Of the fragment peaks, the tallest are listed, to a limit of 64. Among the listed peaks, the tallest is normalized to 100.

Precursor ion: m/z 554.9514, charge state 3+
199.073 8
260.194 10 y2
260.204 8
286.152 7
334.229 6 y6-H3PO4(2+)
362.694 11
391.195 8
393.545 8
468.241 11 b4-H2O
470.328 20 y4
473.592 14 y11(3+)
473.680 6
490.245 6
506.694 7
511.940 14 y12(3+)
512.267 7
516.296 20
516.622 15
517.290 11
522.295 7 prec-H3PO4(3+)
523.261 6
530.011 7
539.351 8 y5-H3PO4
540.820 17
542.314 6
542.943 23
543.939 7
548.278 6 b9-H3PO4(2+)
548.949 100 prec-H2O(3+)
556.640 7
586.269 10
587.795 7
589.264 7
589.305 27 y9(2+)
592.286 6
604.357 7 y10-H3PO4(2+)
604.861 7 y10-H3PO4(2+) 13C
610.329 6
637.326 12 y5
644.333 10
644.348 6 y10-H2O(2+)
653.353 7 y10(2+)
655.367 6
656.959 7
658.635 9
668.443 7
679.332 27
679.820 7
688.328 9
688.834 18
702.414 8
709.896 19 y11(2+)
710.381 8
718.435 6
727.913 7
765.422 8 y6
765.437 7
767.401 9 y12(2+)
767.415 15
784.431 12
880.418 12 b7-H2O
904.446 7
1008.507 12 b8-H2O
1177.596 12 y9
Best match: EDLKPWEKS[Phospho]PILK
Estimated confidence: 99%
Theoretical neutral mass: 1661.8430 Da
Error: -6.4 ppm
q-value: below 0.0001
Protein: Inhibitor of Bruton tyrosine kinase (IBTK, Q9P2D0)
Protein positions: 1075-1087
Taxon: Homo sapiens
Precursor neutral mass: 1661.832 Da
Order not fixed by the main ion series: P5-E7, P10-I11, L12-K13

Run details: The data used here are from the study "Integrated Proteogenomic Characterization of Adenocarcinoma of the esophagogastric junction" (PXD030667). The biological material was derived from Homo sapiens. Digestion protease: trypsin. The instrument used was autoflex.